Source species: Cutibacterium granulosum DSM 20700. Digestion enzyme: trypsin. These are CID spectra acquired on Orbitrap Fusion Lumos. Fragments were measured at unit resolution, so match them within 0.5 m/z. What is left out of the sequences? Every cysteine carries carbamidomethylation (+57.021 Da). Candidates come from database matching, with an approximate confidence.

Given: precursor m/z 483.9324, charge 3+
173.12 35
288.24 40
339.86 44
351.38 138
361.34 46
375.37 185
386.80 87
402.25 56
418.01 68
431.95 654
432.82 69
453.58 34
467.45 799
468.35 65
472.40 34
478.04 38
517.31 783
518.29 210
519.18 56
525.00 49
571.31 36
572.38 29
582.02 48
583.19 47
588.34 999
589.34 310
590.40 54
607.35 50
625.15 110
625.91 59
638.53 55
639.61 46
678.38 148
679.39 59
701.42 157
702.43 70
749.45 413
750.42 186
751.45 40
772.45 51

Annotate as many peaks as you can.
y2+ +LR	288.24
y3+ +N	402.25
y4+ +D	517.31
y5+ +A	588.34
y6+ +L	701.42
y6++	351.38
y7+ +A	772.45
y7++	386.80
b6+	607.35
b7+ +A	678.38
b7++	339.86
b8+ +A	749.45
b8++	375.37
b9++ +L	431.95
b10++ +A	467.45
b11++ +D	525.00
b12++ +N	582.02
b13++ +L	638.53
y5-NH3+	571.31
y4+ isotope	518.29
y5+ isotope	589.34
b7+ isotope	679.39
y6+ isotope	702.43
b8+ isotope	750.42

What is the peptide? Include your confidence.
GHVVDVAALADNLR, probability 0.99

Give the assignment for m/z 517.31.
That's y4+ at m/z 517.31, in other words the last 4 residues (DNLR), charge 1+.

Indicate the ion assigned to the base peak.
m/z 588.34: y5+, the last 5 residues (ADNLR), charge 1+.

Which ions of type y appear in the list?
y2, y3, y4, y5, y6 and y7.